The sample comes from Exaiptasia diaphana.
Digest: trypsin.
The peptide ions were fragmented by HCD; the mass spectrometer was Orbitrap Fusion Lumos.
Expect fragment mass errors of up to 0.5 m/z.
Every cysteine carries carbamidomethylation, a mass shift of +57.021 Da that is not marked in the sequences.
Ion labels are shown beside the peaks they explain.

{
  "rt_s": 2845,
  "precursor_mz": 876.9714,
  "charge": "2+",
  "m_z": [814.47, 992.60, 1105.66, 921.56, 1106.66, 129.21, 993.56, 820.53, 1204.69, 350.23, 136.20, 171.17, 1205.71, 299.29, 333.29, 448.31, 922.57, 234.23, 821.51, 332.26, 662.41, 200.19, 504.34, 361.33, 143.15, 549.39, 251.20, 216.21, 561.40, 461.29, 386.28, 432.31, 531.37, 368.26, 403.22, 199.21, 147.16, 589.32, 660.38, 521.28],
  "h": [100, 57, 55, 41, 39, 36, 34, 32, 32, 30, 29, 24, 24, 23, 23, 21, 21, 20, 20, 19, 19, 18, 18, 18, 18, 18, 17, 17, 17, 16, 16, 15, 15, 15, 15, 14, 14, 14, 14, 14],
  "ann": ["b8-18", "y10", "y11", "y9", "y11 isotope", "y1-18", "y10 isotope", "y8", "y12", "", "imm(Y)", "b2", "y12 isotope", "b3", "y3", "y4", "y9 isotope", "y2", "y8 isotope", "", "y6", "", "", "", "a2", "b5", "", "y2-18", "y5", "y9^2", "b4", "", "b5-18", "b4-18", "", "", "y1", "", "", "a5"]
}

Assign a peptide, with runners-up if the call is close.
VAQSYVIATGTTLDVSK, near certain

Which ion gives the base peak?
The signal at m/z 814.47 corresponds to b8-18, namely the first 8 residues (VAQSYVIA), charge 1+ after loss of water.

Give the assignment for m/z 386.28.
At m/z 386.28 the ion is b4, which denotes the first 4 residues (VAQS), charge 1+.